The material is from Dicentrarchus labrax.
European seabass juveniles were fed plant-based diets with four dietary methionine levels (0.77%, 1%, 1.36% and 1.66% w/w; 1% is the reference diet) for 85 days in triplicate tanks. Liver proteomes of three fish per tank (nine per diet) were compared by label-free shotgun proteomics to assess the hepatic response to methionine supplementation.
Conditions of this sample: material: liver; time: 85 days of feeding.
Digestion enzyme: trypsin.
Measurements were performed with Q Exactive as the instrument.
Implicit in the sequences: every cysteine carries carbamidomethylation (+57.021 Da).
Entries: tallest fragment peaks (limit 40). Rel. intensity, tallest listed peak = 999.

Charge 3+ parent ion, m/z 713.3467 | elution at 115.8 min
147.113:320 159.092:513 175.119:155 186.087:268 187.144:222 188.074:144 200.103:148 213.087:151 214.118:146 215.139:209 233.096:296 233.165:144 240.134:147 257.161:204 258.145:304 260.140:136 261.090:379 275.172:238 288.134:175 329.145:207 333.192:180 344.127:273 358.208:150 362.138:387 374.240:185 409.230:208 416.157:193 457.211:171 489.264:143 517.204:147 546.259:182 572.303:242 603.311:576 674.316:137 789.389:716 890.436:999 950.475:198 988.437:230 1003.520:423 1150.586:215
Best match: METLAQGQEFLTWNDVQK
Estimated probability: 0.99
Chemical formula: C94H144N24O31S
Cleavages seen: 13 of 17
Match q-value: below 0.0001
Organism: Dicentrarchus labrax
Peak assignments: 147.113 [y1]; 159.092 [Imm-W]; 186.087 [int. QG]; 187.144 [int. TL-CO]; 200.103 [int. AQ]; 215.139 [int. TL]; 233.096 [a2]; 257.161 [y2-H2O]; 258.145 [y2-NH3]; 260.140 [int. TW-CO]; 261.090 [b2]; 275.172 [y2]; 288.134 [int. TW]; 329.145 [int. NDV]; 344.127 [b3-H2O]; 362.138 [b3]; 374.240 [y3]; 416.157 [int. WND]; 457.211 [b4-H2O]; 489.264 [y4]; 517.204 [int. TWND]; 546.259 [b5]; 603.311 [y5]; 674.316 [b6]; 789.389 [y6]; 890.436 [y7]; 988.437 [b9]; 1003.520 [y8]; 1150.586 [y9]